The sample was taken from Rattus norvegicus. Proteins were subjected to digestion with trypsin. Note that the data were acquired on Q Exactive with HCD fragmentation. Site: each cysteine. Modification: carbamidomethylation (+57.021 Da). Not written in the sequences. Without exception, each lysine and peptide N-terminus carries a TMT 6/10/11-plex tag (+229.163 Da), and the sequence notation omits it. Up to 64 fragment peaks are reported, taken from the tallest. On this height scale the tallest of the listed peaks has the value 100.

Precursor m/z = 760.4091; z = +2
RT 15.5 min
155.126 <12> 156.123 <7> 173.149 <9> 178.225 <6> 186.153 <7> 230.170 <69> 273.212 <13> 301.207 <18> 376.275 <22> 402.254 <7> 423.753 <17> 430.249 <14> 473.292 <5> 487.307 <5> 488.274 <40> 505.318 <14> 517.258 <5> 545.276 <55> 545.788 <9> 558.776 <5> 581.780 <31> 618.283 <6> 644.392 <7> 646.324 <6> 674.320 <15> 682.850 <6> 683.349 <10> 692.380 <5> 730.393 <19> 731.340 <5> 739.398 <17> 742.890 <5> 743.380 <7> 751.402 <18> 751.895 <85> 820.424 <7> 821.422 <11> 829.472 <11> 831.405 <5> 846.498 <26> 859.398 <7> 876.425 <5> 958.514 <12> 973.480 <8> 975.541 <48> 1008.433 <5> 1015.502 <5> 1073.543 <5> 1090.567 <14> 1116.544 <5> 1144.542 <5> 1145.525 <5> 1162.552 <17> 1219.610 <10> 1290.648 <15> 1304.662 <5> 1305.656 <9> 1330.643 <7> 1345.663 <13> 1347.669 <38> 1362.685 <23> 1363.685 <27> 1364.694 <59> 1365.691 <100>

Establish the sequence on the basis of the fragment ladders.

The precursor m/z of 760.4091 at charge 2+ translates to a neutral mass of 1518.804 Da.

In the y series, reading runs from the C-terminus and begins at water plus a proton (19.018):
y1 376.275: +357.257 = K(+229.16)
y2 505.318: +129.043 = E
y? 846.498: +341.180 = an unassigned stretch
y? 975.541: +129.043 = E
y? 1090.567: +115.026 = D
y? 1219.610: +129.043 = E
Mass difference, last y ion to MH+: 300.20 = A with the terminal +229.16

b series, N-terminal residue first, counted from a proton (1.007):
b1 301.207: +300.200 = A with the terminal +229.16
b2 430.249: +129.042 = E
b3 545.276: +115.027 = D
b4 674.320: +129.044 = E
b5 731.340: +57.020 = G
b6 859.398: +128.058 = Q
b7 1015.502: +156.104 = R
b8 1144.542: +129.040 = E
Beyond the last b ion, up to the whole peptide (MH+, less water): 357.26 = K(+229.16)

The peptide that matches is AEDEGQREK, with a calculated mass of 1518.804 Da.

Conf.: near certain, 99%
Peak identities:
m/z 751.895: p-NH3++
m/z 230.170: whole tag
m/z 545.276: b3
m/z 975.541: y6
m/z 488.274: y6++
m/z 846.498: y5
m/z 376.275: y1
m/z 751.402: p-H2O++
m/z 301.207: b1
m/z 423.753: y5++
m/z 674.320: b4
m/z 505.318: y2
m/z 430.249: b2
m/z 1090.567: y7
m/z 273.212: a1
m/z 958.514: y6-NH3
m/z 829.472: y5-NH3
m/z 1219.610: y8
m/z 545.788: y7++
m/z 859.398: b6
m/z 402.254: a2
m/z 644.392: y3-NH3
m/z 646.324: a4
m/z 1116.544: a8
m/z 731.340: b5
m/z 1073.543: y7-NH3
m/z 831.405: a6
m/z 1144.542: b8
m/z 487.307: y2-H2O
m/z 1015.502: b7